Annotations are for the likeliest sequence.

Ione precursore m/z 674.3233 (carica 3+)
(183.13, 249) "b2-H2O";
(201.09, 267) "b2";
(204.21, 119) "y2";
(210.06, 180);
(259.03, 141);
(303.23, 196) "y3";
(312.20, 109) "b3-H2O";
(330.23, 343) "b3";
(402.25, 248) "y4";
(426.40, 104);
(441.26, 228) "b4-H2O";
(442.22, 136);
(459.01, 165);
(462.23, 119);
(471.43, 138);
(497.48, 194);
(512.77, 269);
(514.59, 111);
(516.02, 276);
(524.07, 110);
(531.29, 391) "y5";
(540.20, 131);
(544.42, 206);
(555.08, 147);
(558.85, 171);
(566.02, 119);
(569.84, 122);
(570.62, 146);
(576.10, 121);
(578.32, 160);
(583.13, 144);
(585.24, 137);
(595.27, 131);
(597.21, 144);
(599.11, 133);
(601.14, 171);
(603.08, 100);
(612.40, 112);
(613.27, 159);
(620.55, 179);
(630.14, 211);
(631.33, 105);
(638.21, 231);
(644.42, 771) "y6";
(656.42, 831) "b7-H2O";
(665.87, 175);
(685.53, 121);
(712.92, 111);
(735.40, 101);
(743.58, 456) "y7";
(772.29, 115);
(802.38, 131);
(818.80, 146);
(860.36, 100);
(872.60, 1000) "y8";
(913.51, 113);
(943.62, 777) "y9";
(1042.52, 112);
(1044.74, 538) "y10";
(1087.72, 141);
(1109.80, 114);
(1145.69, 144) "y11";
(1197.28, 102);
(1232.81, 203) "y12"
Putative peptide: [Acetyl]-SAEEGTGDSTTAEVIEVVGK
Est. probability: 99%
Formula: C83H137N21O37
Mass error: -0.2 ppm
Cleavages seen: 13 of 19
Neutral mass: 2019.948 Da

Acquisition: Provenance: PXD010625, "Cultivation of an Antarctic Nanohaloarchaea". The sample was digested using trypsin. The instrument used was Orbitrap Fusion Lumos. Low-resolution MS/MS; allow 0.5 m/z on fragment masses.